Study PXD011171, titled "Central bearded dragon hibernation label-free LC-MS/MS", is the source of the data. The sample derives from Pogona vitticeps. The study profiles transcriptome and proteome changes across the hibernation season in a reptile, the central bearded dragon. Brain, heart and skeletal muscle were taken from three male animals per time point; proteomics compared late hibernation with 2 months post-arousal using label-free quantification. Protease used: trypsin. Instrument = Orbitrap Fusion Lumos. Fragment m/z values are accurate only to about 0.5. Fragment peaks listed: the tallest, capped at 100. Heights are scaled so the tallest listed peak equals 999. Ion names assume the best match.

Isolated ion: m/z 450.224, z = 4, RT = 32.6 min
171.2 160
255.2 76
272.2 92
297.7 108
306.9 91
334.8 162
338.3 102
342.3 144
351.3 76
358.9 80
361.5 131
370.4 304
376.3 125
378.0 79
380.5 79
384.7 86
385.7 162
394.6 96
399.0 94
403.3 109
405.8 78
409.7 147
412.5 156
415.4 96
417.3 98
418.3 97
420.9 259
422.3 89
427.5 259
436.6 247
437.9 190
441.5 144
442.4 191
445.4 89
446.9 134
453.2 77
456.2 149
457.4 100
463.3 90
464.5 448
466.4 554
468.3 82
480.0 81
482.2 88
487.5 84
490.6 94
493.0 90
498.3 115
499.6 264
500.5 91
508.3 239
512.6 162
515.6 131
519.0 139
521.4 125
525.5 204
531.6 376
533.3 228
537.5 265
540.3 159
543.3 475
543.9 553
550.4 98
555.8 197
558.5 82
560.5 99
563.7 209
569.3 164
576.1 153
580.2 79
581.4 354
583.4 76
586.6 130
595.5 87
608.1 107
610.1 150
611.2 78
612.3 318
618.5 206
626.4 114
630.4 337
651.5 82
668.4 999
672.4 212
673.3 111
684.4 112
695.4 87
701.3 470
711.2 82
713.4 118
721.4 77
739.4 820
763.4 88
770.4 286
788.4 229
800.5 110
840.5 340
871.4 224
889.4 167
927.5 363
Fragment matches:
- y(3), 466.4
- y(4), 581.4
- y(5), 668.4
- y(6), 739.4
- y(6)++, 370.4
- y(7), 840.5
- y(8), 927.5
- y(8)++, 464.5
- y(10)++, 543.3
- y(12)++, 630.4
- y(13)+++, 453.2
- b(2), 171.2
- b(6), 626.4
- b(7), 713.4
- b(8), 800.5
- b(9), 871.4
- b(10)++, 480.0
- y(6)-H2O, 721.4
- b(7)-H2O, 695.4
Peptide call: GLDRPSSSASTASDYRK (99%)
Modifications: none | Elemental formula: C73H120N24O29 | Theoretical neutral mass: 1796.8653 Da | Matched intensity: 33% | Protein's organism: Pogona vitticeps | Observed mass: 1796.867 Da | Residues the ladder does not order: G1-L2, D3-R4, Y15-K17